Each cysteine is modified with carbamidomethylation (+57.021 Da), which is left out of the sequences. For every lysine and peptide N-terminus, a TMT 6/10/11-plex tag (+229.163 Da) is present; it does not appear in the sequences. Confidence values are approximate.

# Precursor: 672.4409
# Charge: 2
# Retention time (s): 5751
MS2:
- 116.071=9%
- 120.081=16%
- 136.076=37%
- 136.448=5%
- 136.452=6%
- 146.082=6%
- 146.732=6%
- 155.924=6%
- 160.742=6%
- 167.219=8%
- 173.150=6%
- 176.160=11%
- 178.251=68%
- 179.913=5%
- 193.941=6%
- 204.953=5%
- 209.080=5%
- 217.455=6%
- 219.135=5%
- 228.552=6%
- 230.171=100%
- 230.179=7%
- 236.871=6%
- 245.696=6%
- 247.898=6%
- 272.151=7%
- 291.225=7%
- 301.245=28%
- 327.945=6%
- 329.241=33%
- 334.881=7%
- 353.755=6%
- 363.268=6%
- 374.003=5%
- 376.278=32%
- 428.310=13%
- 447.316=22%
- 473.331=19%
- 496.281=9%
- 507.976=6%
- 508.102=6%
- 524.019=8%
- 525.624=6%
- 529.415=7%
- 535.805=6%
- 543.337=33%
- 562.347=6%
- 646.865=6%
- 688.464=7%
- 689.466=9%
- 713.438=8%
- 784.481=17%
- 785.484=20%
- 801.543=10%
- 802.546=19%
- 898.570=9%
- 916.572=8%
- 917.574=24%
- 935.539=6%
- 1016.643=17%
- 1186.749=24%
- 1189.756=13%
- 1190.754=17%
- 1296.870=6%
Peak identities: y(1) +K = 376.278; y(2) +A = 447.316; y(5) +GAI = 688.464; y(6) +L = 801.543; y(7) +D = 916.572; b(1) +V = 329.241; b(2) +V = 428.310; b(3) +D = 543.337; b(5) +LG = 713.438; b(6) +A = 784.481; a(1) = 301.245; cleaved tag = 230.171
Putative IDs:
1. VVDLGAIAK: firm, 99%
Mods: only the fixed ones
Precursor mass error: +6.1 ppm
Intensity explained: 37%
Bond coverage: 8 of 8
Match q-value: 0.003
Protein match: FAD:protein FMN transferase (Dhaf_1504, B8FP31)
Location: 183-191
Cleavage: one end was not made by the enzyme
Residues the ladder does not order: none

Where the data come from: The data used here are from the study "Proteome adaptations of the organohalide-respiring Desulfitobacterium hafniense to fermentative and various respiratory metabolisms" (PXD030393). Organism(s): Desulfitobacterium hafniense DCB-2. Sample conditions: strain: DCB-2; material: cells; extract: OFF-Gel peptide fraction; fraction: 06. The peptides come from proteins digested with trypsin. Instrument: Orbitrap Fusion Lumos; fragmentation: HCD.